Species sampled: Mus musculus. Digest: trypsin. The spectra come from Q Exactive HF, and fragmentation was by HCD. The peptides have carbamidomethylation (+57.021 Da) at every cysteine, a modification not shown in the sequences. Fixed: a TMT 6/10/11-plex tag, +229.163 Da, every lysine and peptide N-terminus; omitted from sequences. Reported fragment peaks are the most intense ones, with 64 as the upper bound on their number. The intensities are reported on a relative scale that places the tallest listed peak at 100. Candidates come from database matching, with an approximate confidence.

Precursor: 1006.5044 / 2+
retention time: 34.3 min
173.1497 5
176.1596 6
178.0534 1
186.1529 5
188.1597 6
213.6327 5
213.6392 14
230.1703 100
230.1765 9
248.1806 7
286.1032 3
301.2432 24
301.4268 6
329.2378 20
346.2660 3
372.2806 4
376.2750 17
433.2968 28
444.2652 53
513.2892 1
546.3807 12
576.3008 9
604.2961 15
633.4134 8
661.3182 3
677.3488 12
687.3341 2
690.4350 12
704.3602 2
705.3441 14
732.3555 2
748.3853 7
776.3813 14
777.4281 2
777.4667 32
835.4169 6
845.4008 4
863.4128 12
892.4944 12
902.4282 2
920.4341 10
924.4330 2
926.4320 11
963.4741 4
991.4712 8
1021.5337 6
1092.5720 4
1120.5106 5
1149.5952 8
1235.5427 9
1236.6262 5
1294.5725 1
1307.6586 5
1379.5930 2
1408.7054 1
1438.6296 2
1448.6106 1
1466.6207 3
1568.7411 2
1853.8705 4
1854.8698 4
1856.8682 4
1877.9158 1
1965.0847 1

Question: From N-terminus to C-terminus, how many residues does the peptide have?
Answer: 16 residues long.

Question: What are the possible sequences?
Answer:
* VDCTASGAEN(+0.98)SGSLGK - confident

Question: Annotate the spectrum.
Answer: cleaved tag at 230.1703, a1 at 301.2432, b1 at 329.2378, y1 at 376.2750, y2 at 433.2968, b2 at 444.2652, y3 at 546.3807, a3 at 576.3008, b3 at 604.2961, y4 at 633.4134, a4 at 677.3488, b4-H2O at 687.3341, y5 at 690.4350, b4 at 705.3441, a5 at 748.3853, b5 at 776.3813, y6 at 777.4667, a6 at 835.4169, b6-H2O at 845.4008, b6 at 863.4128, y7 at 892.4944, b7-H2O at 902.4282, b7 at 920.4341, a8 at 963.4741, b8 at 991.4712, y8 at 1021.5337, y9 at 1092.5720, b9 at 1120.5106, y10 at 1149.5952, b10 at 1235.5427, y11 at 1236.6262, y12 at 1307.6586, b12 at 1379.5930, y13 at 1408.7054, a13 at 1438.6296, b13-H2O at 1448.6106, b13 at 1466.6207, y14 at 1568.7411

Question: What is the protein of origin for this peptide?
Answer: G protein-regulated inducer of neurite outgrowth 1 (Gprin1, Q3UNH4), residues 154 to 169.

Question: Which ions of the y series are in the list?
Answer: y1, y2, y3, y4, y5, y6, y7, y8, y9, y10, y11, y12, y13 and y14.

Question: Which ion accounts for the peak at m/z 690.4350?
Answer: m/z 690.4350 is y5: the last 5 residues (GSLGK), charge 1+.